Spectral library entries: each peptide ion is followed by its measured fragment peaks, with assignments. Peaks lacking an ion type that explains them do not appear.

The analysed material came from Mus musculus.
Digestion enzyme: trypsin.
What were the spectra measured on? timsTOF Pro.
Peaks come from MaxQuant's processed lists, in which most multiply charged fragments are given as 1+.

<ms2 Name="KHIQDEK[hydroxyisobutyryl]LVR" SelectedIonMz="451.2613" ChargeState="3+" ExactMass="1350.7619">
<mz_array>274.190 301.205 367.681 379.245 387.271 423.242 490.279 494.236 507.308 583.393 601.402 612.342 622.328 712.444 730.444 734.350 751.381 845.471 947.491 955.511 965.508 973.530 1078.586 1086.611 1351.775</mz_array>
<intensity_array>3 1 1 7 14 1 1 1 3 2 8 1 4 2 6 2 6 3 1 3 6 6 2 2 100</intensity_array>
<ann>"y2" "y4 2+" "b6-NH3 2+" "b3" "y3" "y6 2+" "b4-NH3" "int. HIQD" "b4" "y4-H2O" "y4" "y9 2+" "b5" "y5-H2O" "y5" "b6-NH3" "b6" "y6" "b7-H2O" "y7-H2O" "b7" "y7" "b8" "y8" "p"</ann>
</ms2>
Match probability: 0.90

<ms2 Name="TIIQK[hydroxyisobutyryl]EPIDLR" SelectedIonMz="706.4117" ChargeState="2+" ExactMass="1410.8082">
<mz_array>215.140 271.180 288.203 328.219 456.279 585.325 613.369 642.418 670.412 742.409 781.444 799.455 956.541 1066.583 1084.605 1179.672 1197.684</mz_array>
<intensity_array>4 4 6 4 13 5 49 5 24 64 4 24 32 12 71 13 100</intensity_array>
<ann>"b2" "y2-NH3" "y2" "b3" "b4" "int. IQK[hydroxyisobutyryl]E" "y5" "a5" "b5" "y6" "b6-H2O" "b6" "y7" "y8-H2O" "y8" "y9-H2O" "y9"</ann>
</ms2>
Match probability: 0.90

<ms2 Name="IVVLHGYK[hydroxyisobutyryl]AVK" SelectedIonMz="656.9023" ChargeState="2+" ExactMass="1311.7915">
<mz_array>312.233 600.363 751.436 782.454 888.492 996.589 1001.576 1067.621 1100.638 1312.798</mz_array>
<intensity_array>2 2 4 2 10 1 10 2 5 100</intensity_array>
<ann>"b3" "y10 2+" "y6" "b7" "y7" "b8" "y8" "b9" "y9" "p"</ann>
</ms2>
Match probability: 0.90

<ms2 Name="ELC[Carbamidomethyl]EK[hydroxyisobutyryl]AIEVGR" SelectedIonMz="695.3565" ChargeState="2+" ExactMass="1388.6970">
<mz_array>331.206 385.148 399.259 403.172 460.251 494.279 514.201 565.287 573.336 644.373 718.341 728.331 746.336 799.366 817.379 858.503 912.450 930.457 969.538 987.546 1041.498 1059.506 1141.566 1147.581 1389.701</mz_array>
<intensity_array>6 2 1 2 20 1 4 2 18 31 2 11 7 4 7 12 3 2 3 13 2 3 1 25 100</intensity_array>
<ann>"y3" "b3-H2O" "int. K[hydroxyisobutyryl]AI" "b3" "y4" "y8 2+" "b4-H2O" "y9-H2O 2+" "y5" "y6" "a5" "b5-H2O" "b5" "b6-H2O" "b6" "y7" "b7-H2O" "b7" "y8-H2O" "y8" "b8-H2O" "b8" "b9-NH3" "y9" "p"</ann>
</ms2>
Match probability: 0.90

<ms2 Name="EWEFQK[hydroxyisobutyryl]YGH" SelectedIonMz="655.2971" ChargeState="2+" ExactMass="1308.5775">
<mz_array>288.132 298.115 316.126 376.162 427.164 433.211 445.174 574.231 590.293 590.777 646.289 701.331 702.291 718.352 720.305 865.421 916.420 976.452 994.466 1309.583</mz_array>
<intensity_array>5 17 3 26 27 5 17 13 67 20 19 27 11 80 8 100 25 6 79 56</intensity_array>
<ann>"a2" "b2-H2O" "b2" "y3" "b3-H2O" "y6 2+" "b3" "b4-H2O" "y4" "y8 2+" "p-H2O 2+" "y5-NH3" "b5-H2O" "y5" "b5" "y6" "b6-H2O" "y7-H2O" "y7" "p"</ann>
</ms2>
Match probability: 0.90